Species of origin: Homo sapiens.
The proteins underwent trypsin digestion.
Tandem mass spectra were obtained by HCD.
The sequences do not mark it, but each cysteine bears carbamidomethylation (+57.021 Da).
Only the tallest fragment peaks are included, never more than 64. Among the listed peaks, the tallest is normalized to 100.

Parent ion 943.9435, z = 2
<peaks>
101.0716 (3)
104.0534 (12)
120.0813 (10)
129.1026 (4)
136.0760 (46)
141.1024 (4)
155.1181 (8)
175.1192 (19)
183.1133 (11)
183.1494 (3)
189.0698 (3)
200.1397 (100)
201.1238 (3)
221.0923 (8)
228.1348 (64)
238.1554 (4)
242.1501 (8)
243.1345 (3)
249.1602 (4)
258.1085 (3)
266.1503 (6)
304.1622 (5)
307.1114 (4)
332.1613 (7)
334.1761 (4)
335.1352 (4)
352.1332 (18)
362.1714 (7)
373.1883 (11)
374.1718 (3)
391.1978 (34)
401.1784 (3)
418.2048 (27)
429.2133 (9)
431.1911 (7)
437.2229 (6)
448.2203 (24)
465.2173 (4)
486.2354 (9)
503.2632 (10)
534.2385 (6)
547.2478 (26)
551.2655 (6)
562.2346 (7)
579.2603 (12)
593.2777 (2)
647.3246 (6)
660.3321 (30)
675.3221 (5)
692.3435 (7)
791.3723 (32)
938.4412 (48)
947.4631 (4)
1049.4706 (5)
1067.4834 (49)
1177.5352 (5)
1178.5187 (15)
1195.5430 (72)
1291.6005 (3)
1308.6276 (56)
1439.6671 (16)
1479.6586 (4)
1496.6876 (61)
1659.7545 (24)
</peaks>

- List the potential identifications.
  NLYGMLQEFMLENER - 0.99

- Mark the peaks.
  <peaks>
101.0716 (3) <imm Q>
104.0534 (12) <imm M>
120.0813 (10) <imm F>
129.1026 (4) <?>
136.0760 (46) <imm Y>
141.1024 (4) <?>
155.1181 (8) <?>
175.1192 (19) <y(1)>
183.1133 (11) <?>
183.1494 (3) <?>
189.0698 (3) <int. GM>
200.1397 (100) <a(2)>
201.1238 (3) <?>
221.0923 (8) <int. YG>
228.1348 (64) <b(2)>
238.1554 (4) <?>
242.1501 (8) <int. LQ>
243.1345 (3) <int. LE>
249.1602 (4) <?>
258.1085 (3) <int. QE>
266.1503 (6) <?>
304.1622 (5) <y(2)>
307.1114 (4) <?>
332.1613 (7) <?>
334.1761 (4) <int. LYG>
335.1352 (4) <?>
352.1332 (18) <int. YGM>
362.1714 (7) <?>
373.1883 (11) <b(3)-H2O>
374.1718 (3) <b(3)-NH3>
391.1978 (34) <b(3)>
401.1784 (3) <y(3)-NH3>
418.2048 (27) <y(3)>
429.2133 (9) <?>
431.1911 (7) <b(4)-NH3>
437.2229 (6) <?>
448.2203 (24) <b(4)>
465.2173 (4) <int. LYGM>
486.2354 (9) <?>
503.2632 (10) <?>
534.2385 (6) <?>
547.2478 (26) <y(4)>
551.2655 (6) <a(5)>
562.2346 (7) <b(5)-NH3>
579.2603 (12) <b(5)>
593.2777 (2) <?>
647.3246 (6) <?>
660.3321 (30) <y(5)>
675.3221 (5) <b(6)-NH3>
692.3435 (7) <b(6)>
791.3723 (32) <y(6)>
938.4412 (48) <y(7)>
947.4631 (4) <?>
1049.4706 (5) <y(8)-H2O>
1067.4834 (49) <y(8)>
1177.5352 (5) <y(9)-H2O>
1178.5187 (15) <y(9)-NH3>
1195.5430 (72) <y(9)>
1291.6005 (3) <y(10)-NH3>
1308.6276 (56) <y(10)>
1439.6671 (16) <y(11)>
1479.6586 (4) <y(12)-NH3>
1496.6876 (61) <y(12)>
1659.7545 (24) <y(13)>
</peaks>

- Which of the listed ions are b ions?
  b2, b3, b4, b5 and b6.